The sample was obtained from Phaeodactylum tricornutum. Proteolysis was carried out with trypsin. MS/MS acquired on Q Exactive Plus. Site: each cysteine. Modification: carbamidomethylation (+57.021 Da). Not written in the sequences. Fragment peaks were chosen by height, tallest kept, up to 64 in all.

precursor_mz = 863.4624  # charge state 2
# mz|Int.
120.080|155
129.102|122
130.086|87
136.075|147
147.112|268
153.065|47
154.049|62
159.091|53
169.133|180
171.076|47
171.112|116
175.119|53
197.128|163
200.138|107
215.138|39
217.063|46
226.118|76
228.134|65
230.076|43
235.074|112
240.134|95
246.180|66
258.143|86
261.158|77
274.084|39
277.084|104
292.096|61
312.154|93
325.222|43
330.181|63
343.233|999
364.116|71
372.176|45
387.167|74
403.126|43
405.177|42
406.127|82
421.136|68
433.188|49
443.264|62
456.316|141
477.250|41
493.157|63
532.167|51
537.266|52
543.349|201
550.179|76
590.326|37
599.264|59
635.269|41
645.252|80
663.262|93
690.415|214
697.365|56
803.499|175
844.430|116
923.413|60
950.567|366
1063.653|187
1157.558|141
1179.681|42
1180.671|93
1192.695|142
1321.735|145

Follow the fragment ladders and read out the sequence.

Converting the precursor at m/z 863.4624 (2+) to neutral mass gives 1724.910 Da.

From the C-terminus, the y series, with water plus one proton (19.018) as its origin:
y1 147.112: +128.094 = K
y2 246.180: +99.068 = V
y3 343.233: +97.053 = P
y4 456.316: +113.083 = L/I
y5 543.349: +87.033 = S
y6 690.415: +147.066 = F
y7 803.499: +113.084 = L/I
y8 950.567: +147.068 = F
y9 1063.653: +113.086 = L/I
y10 1192.695: +129.042 = E
y11 1321.735: +129.040 = E
From the final y ion to the full peptide (MH+): 404.18 = an unresolved gap

b ions, from the N-terminus, starting at a proton (1.007):
b2 171.112: +170.105 = a gap, perhaps A + V, or G + L/I
b3 258.143: +87.031 = S
b4 405.177: +147.034 = M(+15.99)
b6 663.262: +258.085 = tentatively E + E
b8 923.413: +260.151 = a gap, perhaps F + L/I

What the steps support is [gap 170.105]SM(+15.99)EELFLFSLPVK; they leave the rest open. Leu and Ile weigh the same, so both are written L.

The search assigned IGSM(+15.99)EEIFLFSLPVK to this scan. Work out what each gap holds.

170.105 = IG (calculated 170.106)
Total: 1724.906 Da calculated, 1724.910 Da from the precursor.

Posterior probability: 99%
Peak annotations:
- y_3, 343.233
- y_8, 950.567
- y_1, 147.112
- y_6, 690.415
- y_5, 543.349
- y_9, 1063.653
- internal PV-CO, 169.133
- y_7, 803.499
- internal PV, 197.128
- immonium F, 120.080
- y_11, 1321.735
- y_10, 1192.695
- y_4, 456.316
- y_1-H2O, 129.102
- b_2, 171.112
- internal SM(+15.99), 235.074
- internal M(+15.99)E, 277.084
- b_3-H2O, 240.134
- b_6, 663.262
- y_1-NH3, 130.086
- b_3, 258.143
- internal M(+15.99)EE, 406.127
- b_6-H2O, 645.252
- internal IF, 261.158
- b_4-H2O, 387.167
- internal SM(+15.99)E, 364.116
- internal GSM(+15.99)E, 421.136
- y_2, 246.180
- internal SM(+15.99)EE, 493.157
- internal GSM(+15.99), 292.096
- b_8, 923.413
- b_6-CH4SO, 599.264
- internal SM(+15.99)-H2O, 217.063
- internal EEI, 372.176
- y_3-H2O, 325.222
- b_4, 405.177
- a_6, 635.269
- internal GSM(+15.99)-H2O, 274.084